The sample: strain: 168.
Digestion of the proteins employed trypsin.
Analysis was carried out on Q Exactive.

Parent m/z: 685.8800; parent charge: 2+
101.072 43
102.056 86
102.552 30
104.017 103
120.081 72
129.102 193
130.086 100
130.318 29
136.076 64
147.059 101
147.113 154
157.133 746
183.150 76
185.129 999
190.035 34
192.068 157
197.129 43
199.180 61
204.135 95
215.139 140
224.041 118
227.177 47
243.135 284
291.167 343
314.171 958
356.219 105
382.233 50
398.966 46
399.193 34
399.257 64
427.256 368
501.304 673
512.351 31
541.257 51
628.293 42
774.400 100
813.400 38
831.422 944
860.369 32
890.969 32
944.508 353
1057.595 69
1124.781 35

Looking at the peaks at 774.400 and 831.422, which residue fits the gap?
The gap comes to 57.022. The residue that fits is glycine (G), residue mass 57.021.

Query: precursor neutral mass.
1369.745 Da; that is (m/z − 1.00728) times 2.

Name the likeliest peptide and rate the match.
1) ALELIGSGEPISGK (firm)

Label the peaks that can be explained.
  185.129 b2
  314.171 b3
  831.422 y9
  157.133 a2
  501.304 y5
  427.256 b4
  944.508 y10
  291.167 y3
  243.135 int. LE
  129.102 y1-H2O
  147.113 y1
  215.139 int. LE-CO
  356.219 int. LEL
  130.086 y1-NH3
  774.400 y8
  204.135 y2
  102.056 imm. E
  1057.595 y11
  199.180 int. LI-CO
  227.177 int. LI

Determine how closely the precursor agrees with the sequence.
Theory gives m/z 685.8799; the error is then +0.1 ppm.

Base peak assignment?
At m/z 185.129 the ion is b2, which denotes the first 2 residues (AL), charge 1+.